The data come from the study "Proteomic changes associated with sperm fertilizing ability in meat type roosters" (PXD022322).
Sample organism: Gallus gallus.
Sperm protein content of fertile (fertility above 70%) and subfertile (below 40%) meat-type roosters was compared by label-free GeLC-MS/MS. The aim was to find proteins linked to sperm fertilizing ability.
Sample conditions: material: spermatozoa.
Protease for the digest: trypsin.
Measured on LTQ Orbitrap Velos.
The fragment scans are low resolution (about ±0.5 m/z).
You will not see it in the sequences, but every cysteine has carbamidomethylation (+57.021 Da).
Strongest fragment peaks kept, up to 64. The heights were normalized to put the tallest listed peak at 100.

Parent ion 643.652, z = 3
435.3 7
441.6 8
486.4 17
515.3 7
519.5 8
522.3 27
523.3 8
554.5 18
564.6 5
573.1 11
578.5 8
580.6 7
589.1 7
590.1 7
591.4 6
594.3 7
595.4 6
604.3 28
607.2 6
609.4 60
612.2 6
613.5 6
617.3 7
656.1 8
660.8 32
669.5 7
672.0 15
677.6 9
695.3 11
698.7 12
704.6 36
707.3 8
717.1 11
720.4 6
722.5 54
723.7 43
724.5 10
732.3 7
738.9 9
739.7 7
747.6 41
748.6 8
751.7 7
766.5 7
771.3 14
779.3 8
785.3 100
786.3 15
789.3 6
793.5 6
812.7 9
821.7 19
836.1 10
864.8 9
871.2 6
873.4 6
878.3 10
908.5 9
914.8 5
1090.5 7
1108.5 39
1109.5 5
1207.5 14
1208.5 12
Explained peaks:
  435.3 y3
  486.4 b5
  522.3 y4
  523.3 y4 M+1
  591.4 y5-H2O
  604.3 b11(2+)
  609.4 y5
  660.8 b12(2+)
  695.3 b13-H2O(2+)
  704.6 b13(2+)
  722.5 y6
  738.9 b14-H2O(2+)
  747.6 b14(2+)
  771.3 y13(2+)
  864.8 y15(2+)
  878.3 b16(2+)
  908.5 y16(2+)
  1090.5 b10-H2O
  1108.5 b10
  1109.5 b10 M+1
  1207.5 b11
  1208.5 b11 M+1
Call: ISSTPECDFAVISSFIR
Chance of being right: 0.99
Calculated mass: 1927.9350 Da
Backbone bonds with an ion: 10 of 16
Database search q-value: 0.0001
Protein match: Mitochondria-eating protein (SPATA18, E1BW58)
Organism: Gallus gallus
Order taken from the database: S3-T4, E6-A10, F15-I16